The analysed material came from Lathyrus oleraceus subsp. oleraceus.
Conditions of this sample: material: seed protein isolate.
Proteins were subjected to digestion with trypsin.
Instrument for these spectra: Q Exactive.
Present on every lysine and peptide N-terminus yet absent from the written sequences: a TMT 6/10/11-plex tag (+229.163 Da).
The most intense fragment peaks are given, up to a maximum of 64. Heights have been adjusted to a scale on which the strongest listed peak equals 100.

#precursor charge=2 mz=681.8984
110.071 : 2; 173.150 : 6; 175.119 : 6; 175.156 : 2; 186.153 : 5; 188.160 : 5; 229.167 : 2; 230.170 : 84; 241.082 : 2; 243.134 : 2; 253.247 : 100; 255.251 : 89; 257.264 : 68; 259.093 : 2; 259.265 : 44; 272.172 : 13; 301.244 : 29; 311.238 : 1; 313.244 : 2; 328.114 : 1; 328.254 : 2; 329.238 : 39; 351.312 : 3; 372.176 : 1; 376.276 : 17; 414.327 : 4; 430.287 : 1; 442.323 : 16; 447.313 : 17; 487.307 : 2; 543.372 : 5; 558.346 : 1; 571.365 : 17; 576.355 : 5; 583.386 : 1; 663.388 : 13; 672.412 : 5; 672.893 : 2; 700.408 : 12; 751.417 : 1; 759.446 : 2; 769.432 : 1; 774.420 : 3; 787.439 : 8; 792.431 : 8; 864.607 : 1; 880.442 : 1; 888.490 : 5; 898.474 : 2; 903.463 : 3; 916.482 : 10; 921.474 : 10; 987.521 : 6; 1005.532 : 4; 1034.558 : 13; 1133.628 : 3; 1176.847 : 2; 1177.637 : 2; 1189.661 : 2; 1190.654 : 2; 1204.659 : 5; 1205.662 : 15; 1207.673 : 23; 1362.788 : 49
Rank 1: VIEESEAK (prob. 99%)
Mods: only the fixed ones | Calculated mass: 1361.7808 Da | Backbone bonds with an ion: 7 of 7 | Protein: glutathione transferase (KIW84_020470, A0A9D4Y5S3) | Species: Pisum sativum | Measured neutral mass: 1361.782 Da | Order taken from the database: none
Fragment ions:
110.071 : 2 <?>; 173.150 : 6 <?>; 175.119 : 6 <?>; 175.156 : 2 <?>; 186.153 : 5 <?>; 188.160 : 5 <?>; 229.167 : 2 <?>; 230.170 : 84 <whole tag>; 241.082 : 2 <?>; 243.134 : 2 <?>; 253.247 : 100 <?>; 255.251 : 89 <?>; 257.264 : 68 <?>; 259.093 : 2 <?>; 259.265 : 44 <?>; 272.172 : 13 <?>; 301.244 : 29 <a1>; 311.238 : 1 <?>; 313.244 : 2 <?>; 328.114 : 1 <?>; 328.254 : 2 <?>; 329.238 : 39 <b1>; 351.312 : 3 <?>; 372.176 : 1 <int. IEE>; 376.276 : 17 <y1>; 414.327 : 4 <a2>; 430.287 : 1 <y2-NH3>; 442.323 : 16 <b2>; 447.313 : 17 <y2>; 487.307 : 2 <?>; 543.372 : 5 <a3>; 558.346 : 1 <y3-H2O>; 571.365 : 17 <b3>; 576.355 : 5 <y3>; 583.386 : 1 <?>; 663.388 : 13 <y4>; 672.412 : 5 <a4>; 672.893 : 2 <prec-H2O(2+)>; 700.408 : 12 <b4>; 751.417 : 1 <?>; 759.446 : 2 <a5>; 769.432 : 1 <b5-H2O>; 774.420 : 3 <y5-H2O>; 787.439 : 8 <b5>; 792.431 : 8 <y5>; 864.607 : 1 <?>; 880.442 : 1 <?>; 888.490 : 5 <a6>; 898.474 : 2 <b6-H2O>; 903.463 : 3 <y6-H2O>; 916.482 : 10 <b6>; 921.474 : 10 <y6>; 987.521 : 6 <b7>; 1005.532 : 4 <?>; 1034.558 : 13 <y7>; 1133.628 : 3 <?>; 1176.847 : 2 <?>; 1177.637 : 2 <?>; 1189.661 : 2 <?>; 1190.654 : 2 <?>; 1204.659 : 5 <?>; 1205.662 : 15 <?>; 1207.673 : 23 <?>; 1362.788 : 49 <prec>